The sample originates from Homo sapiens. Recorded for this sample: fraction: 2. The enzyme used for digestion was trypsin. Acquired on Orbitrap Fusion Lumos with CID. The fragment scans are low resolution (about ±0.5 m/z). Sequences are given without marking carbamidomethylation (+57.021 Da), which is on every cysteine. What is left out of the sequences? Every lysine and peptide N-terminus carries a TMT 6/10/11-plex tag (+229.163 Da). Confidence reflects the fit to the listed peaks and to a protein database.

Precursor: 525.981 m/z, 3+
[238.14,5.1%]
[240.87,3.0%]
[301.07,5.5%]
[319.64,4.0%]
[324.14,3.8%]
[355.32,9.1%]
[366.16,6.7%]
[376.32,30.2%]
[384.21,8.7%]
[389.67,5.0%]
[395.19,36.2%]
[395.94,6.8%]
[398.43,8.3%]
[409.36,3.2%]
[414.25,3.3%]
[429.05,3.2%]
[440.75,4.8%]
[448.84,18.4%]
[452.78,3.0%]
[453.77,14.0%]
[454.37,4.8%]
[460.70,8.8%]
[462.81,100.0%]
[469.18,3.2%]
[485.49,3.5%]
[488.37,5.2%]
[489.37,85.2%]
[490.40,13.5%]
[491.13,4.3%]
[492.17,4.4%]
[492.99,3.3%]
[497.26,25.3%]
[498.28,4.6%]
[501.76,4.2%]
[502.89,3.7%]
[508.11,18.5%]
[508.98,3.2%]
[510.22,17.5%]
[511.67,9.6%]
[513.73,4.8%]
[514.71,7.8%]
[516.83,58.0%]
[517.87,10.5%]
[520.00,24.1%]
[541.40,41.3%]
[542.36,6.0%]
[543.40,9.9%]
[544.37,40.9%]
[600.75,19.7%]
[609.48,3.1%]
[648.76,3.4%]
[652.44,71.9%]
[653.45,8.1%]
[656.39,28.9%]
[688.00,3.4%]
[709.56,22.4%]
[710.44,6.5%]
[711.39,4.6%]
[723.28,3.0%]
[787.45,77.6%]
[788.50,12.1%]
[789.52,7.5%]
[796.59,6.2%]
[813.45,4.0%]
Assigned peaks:
m/z 376.32: y1
m/z 395.19: y4++
m/z 453.77: b6-H2O++
m/z 460.70: y5++
m/z 462.81: b6++
m/z 489.37: y2
m/z 490.40: y2 13C
m/z 520.00: p-H2O+++
m/z 543.40: b3
m/z 544.37: b7++
m/z 600.75: b8++
m/z 609.48: y8++
m/z 652.44: y3
m/z 653.45: y3 13C
m/z 656.39: b4
m/z 787.45: b5
m/z 788.50: b5 13C
Possible sequences: {"EALLMHYLK": "99%"}
PTMs: only the fixed ones
Elemental formula: C68[13C]8H124N14[15N]2O17S
Calculated monoisotopic mass: 1574.9260 Da
Bonds covered: 7 of 8
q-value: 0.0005
Protein: Zinc finger protein Rlf (RLF, Q13129)
Organism: Homo sapiens
Measured neutral mass: 1574.921 Da